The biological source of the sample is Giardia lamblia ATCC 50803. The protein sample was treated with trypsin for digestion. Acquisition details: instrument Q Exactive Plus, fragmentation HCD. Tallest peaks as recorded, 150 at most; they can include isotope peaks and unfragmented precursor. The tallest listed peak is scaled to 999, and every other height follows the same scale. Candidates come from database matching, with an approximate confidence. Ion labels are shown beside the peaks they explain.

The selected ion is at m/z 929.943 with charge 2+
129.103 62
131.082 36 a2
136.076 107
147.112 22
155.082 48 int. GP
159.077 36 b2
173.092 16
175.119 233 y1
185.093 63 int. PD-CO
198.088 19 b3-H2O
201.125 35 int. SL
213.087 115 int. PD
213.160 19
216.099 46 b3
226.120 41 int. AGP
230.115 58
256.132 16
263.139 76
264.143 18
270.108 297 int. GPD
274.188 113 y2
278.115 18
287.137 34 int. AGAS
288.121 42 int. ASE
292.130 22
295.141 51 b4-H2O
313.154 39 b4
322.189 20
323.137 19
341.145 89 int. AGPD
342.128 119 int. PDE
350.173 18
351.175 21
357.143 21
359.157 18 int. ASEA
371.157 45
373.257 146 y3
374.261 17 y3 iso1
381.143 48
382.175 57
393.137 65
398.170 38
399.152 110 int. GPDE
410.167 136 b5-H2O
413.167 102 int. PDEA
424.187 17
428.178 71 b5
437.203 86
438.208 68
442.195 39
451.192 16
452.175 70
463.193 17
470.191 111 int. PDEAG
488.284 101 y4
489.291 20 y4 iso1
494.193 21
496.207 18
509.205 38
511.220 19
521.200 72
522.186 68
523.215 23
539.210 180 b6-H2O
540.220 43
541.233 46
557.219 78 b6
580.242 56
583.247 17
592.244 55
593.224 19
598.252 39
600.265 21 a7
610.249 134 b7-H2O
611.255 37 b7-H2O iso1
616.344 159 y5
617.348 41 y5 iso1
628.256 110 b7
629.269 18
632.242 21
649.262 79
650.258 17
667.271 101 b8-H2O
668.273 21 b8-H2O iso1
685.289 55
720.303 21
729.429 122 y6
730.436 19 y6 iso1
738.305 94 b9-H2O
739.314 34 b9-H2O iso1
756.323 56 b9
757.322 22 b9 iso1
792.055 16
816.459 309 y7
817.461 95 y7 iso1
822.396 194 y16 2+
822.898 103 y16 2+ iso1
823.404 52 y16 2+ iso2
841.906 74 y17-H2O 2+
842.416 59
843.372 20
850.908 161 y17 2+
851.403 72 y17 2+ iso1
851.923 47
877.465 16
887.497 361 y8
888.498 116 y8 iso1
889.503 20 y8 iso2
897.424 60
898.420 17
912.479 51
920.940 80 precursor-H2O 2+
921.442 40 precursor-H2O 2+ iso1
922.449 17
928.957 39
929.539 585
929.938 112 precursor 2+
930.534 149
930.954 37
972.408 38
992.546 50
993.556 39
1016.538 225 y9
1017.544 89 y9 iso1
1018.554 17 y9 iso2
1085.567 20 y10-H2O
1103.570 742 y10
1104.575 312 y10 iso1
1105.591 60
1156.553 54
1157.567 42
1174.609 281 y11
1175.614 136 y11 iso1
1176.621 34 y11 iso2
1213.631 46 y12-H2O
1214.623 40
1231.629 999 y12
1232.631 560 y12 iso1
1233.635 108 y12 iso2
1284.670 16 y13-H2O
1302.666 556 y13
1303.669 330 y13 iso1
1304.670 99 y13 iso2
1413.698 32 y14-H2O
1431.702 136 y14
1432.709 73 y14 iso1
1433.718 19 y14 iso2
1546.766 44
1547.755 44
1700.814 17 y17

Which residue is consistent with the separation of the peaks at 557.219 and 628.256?
The gap equals 71.037 and corresponds to alanine (A), which has a residue mass of 71.037.

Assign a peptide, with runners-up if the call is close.
SAGPDEAGASEASLQDVVR (almost certain)

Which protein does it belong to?
Coiled-coil protein (GL50803_009515, A8BNH0, Giardia intestinalis), residues 753 to 771.

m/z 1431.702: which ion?
The peak at m/z 1431.702 is assigned to y14, which represents the last 14 residues (EAGASEASLQDVVR), charge 1+.

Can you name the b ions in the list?
b2, b3, b4, b5, b6, b7 and b9.